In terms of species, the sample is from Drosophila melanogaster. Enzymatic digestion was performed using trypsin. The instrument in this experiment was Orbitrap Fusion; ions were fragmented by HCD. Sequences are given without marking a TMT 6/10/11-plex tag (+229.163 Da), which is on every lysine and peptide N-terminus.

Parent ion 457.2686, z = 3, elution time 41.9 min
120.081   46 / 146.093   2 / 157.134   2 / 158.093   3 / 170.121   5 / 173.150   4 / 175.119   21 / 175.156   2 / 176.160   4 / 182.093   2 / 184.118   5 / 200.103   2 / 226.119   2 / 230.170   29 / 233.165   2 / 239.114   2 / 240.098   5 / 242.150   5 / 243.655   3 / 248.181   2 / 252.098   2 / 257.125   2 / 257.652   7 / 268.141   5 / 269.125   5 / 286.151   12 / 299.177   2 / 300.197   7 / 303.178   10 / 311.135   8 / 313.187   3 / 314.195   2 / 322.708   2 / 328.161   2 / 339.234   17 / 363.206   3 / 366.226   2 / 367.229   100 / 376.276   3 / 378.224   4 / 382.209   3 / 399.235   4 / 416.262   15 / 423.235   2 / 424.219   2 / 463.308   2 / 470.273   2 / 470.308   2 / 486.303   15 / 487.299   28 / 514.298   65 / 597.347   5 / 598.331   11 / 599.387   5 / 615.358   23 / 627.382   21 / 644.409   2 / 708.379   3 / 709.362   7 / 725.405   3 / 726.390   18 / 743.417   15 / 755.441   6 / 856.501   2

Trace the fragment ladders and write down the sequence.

The precursor has m/z 457.2686 and charge 3+, which gives a neutral mass of 1368.784 Da.

y series, C-terminal residue first, counted from water plus a proton (19.018):
y1 175.119: +156.101 = R
y2 303.178: +128.059 = Q
y3 416.262: +113.084 = L/I
y4 487.299: +71.037 = A
y5 615.358: +128.059 = Q
y6 743.417: +128.059 = Q
y7 856.501: +113.084 = L/I
From the last y ion to the whole peptide (MH+): 513.29 = perhaps F + H, after taking off the terminal +229.16 (order unknown)

We read the b series from the N-terminus, starting from a proton (1.007):
b1 367.229: +366.222 = H with the terminal +229.16
b2 514.298: +147.069 = F
b3 627.382: +113.084 = L/I
b4 755.441: +128.059 = Q

HFLQQALQR is the matched peptide, and its calculated mass is 1368.783 Da. The mass differences alone cannot distinguish L from I.

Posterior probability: 99%
Annotation:
ion	m/z
b1	367.229
b2	514.298
F immonium	120.081
tag ion	230.170
y4	487.299
y5	615.358
b3	627.382
y1	175.119
y6-17	726.390
a1	339.234
a2	486.303
y6	743.417
y3	416.262
y2-17	286.151
y5-17	598.331
y2	303.178
b2^2	257.652
b4	755.441
int. LQ	242.150
b1^2	184.118
a3	599.387
b4^2	378.224
y3-17	399.235
int. QAL	313.187
y1-17	158.093
b3^2	314.195
y4-17	470.273
int. QA	200.103
int. QQA	328.161
y7	856.501
int. QQ	257.125